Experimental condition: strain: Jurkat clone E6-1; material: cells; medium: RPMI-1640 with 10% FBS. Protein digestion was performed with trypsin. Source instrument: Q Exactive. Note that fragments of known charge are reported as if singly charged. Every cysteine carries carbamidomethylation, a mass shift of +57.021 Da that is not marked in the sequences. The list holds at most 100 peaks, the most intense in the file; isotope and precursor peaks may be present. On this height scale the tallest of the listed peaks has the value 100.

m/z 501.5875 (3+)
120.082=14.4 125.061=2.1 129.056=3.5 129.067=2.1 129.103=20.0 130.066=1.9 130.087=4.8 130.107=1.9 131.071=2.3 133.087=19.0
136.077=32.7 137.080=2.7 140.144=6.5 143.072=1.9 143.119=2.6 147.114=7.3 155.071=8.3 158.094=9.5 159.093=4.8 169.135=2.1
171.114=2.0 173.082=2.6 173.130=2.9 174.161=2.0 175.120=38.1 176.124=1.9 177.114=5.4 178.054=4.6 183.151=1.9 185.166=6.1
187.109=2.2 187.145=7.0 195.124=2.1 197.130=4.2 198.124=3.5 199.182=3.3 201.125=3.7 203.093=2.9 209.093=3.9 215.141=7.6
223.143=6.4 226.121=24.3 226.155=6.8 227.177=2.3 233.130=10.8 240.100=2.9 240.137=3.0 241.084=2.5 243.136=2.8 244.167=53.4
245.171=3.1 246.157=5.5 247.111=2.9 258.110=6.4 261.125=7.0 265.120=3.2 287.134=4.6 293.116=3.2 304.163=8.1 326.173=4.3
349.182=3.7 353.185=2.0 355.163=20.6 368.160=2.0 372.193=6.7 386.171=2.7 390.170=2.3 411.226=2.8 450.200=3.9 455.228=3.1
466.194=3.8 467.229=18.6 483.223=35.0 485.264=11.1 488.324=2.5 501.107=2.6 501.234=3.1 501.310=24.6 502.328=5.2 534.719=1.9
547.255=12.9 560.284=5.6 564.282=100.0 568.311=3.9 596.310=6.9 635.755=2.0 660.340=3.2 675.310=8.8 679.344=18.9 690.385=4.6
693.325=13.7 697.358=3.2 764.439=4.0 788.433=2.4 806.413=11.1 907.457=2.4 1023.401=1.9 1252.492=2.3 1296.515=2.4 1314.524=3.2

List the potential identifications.
PQEQLTLEPYER
How sure: 0.99

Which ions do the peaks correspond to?
y1 +R 175.120
y2 +E 304.163
y3 +Y 467.229
y4 +P 564.282
y5 +E 693.325
y6 +L 806.413
y7 +T 907.457
b2 +PQ 226.121
b3 +E 355.163
b4 +Q 483.223
b5 +L 596.310
b6 +T 697.358
y1-NH3 158.094
y2-NH3 287.134
y3-NH3 450.200
y4-NH3 547.255
y5-H2O 675.310
b2-NH3 209.093
b4-NH3 466.194
b6-H2O 679.344
a2 198.124
a4 455.228
a5 568.311
internal LT-CO 187.145
internal LT-H2O 197.130
internal LT 215.141
internal PY-CO 233.130
internal QE-H2O 240.100
internal LE 243.136
internal QE 258.110
internal PY 261.125
internal YE-CO 265.120
internal YE 293.116
internal QEQ-H2O 368.160
internal QEQ 386.171
internal EPY 390.170
Y immonium 136.077
Y immonium iso1 137.080
y1 iso1 176.124

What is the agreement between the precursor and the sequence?
Error in ppm: -0.4 (calculated m/z 501.5877).

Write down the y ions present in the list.
y1, y2, y3, y4, y5, y6 and y7.

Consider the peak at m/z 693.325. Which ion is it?
The ion y5 gives the peak at m/z 693.325; it corresponds to the last 5 residues (EPYER), charge 1+.